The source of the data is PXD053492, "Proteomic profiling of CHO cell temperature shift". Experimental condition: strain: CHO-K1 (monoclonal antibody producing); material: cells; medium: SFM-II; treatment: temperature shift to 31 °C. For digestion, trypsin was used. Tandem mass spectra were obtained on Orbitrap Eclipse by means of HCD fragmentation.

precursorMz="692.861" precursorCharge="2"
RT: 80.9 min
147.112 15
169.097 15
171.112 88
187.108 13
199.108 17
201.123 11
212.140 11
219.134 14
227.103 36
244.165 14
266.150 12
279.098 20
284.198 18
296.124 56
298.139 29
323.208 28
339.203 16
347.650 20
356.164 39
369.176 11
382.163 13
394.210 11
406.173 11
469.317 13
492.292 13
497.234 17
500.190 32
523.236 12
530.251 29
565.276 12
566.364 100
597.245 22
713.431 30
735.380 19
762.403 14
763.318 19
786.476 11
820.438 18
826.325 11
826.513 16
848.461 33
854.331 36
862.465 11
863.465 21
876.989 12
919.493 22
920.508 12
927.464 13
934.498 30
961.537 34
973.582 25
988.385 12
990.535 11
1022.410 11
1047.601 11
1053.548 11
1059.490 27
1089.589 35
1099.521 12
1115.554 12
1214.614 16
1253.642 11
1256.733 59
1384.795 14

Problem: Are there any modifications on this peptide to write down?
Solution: Modifications to report: none.

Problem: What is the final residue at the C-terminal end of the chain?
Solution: Asparagine (N).

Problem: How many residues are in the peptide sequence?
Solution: It has 12 residues.

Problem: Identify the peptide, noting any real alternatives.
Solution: VAVNDVHLLQYN
Probability correct: 99%

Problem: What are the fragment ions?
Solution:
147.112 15 ?
169.097 15 ?
171.112 88 b2
187.108 13 ?
199.108 17 ?
201.123 11 ?
212.140 11 ?
219.134 14 ?
227.103 36 ?
244.165 14 ?
266.150 12 ?
279.098 20 y2-NH3
284.198 18 ?
296.124 56 y2
298.139 29 ?
323.208 28 ?
339.203 16 ?
347.650 20 ?
356.164 39 ?
369.176 11 ?
382.163 13 ?
394.210 11 y6²⁺
406.173 11 y3-H2O
469.317 13 ?
492.292 13 int. HLLQ
497.234 17 ?
500.190 32 ?
523.236 12 ?
530.251 29 ?
565.276 12 ?
566.364 100 ?
597.245 22 ?
713.431 30 ?
735.380 19 b7
762.403 14 ?
763.318 19 ?
786.476 11 ?
820.438 18 ?
826.325 11 ?
826.513 16 ?
848.461 33 b8
854.331 36 ?
862.465 11 ?
863.465 21 ?
876.989 12 ?
919.493 22 ?
920.508 12 ?
927.464 13 ?
934.498 30 ?
961.537 34 b9
973.582 25 ?
988.385 12 ?
990.535 11 ?
1022.410 11 ?
1047.601 11 ?
1053.548 11 ?
1059.490 27 ?
1089.589 35 b10
1099.521 12 ?
1115.554 12 y9
1214.614 16 y10
1253.642 11 ?
1256.733 59 ?
1384.795 14 ?

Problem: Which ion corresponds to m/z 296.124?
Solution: At m/z 296.124 the ion is y2, which denotes the last 2 residues (YN), charge 1+.